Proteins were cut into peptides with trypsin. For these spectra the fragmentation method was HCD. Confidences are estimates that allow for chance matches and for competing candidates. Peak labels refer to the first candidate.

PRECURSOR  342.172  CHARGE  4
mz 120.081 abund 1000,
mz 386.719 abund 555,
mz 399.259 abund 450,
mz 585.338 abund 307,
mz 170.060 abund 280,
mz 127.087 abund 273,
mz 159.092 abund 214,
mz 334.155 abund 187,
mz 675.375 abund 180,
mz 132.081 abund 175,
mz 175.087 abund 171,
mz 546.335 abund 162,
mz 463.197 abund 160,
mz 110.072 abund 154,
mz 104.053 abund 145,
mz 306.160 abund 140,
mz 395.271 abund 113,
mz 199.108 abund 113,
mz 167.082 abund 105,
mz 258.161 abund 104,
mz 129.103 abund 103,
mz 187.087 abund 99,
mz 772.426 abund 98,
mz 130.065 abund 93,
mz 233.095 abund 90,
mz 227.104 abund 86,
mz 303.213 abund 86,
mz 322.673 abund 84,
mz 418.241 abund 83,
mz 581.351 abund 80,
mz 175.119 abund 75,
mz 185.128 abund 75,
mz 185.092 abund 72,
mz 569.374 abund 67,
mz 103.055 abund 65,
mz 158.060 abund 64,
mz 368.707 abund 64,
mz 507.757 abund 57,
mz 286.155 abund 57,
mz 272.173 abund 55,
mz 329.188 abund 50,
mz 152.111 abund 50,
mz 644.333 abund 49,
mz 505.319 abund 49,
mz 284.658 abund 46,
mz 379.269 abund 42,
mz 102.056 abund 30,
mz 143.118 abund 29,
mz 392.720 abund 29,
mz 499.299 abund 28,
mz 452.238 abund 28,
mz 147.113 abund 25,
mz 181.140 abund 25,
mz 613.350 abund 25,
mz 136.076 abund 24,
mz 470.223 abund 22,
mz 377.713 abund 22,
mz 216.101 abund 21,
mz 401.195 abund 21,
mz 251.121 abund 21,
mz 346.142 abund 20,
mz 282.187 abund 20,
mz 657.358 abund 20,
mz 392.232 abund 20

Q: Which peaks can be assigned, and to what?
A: 147.113 is y1; 303.213 is y2; 152.111 is y2^2; 418.241 is y3; 546.335 is y4; 675.375 is y5; 772.426 is y6; 386.719 is y6^2; 452.238 is y7^2; 334.155 is b2; 463.197 is b3; 129.103 is y1-18; 329.188 is y5-18^2; 377.713 is y6-18^2; 507.757 is y8-18^2; 306.160 is a2; 199.108 is int PE-28; 227.104 is int PE; 470.223 is int PEKD; 102.056 is E immonium; 104.053 is M immonium; 120.081 is F immonium; 159.092 is W immonium

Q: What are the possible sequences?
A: FWEMPEKDRK - 99%

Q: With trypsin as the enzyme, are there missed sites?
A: 2, on the C-terminal side of K7 and R9.

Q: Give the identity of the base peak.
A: m/z 120.081 is assigned as F immonium, that is, the immonium ion of phenylalanine.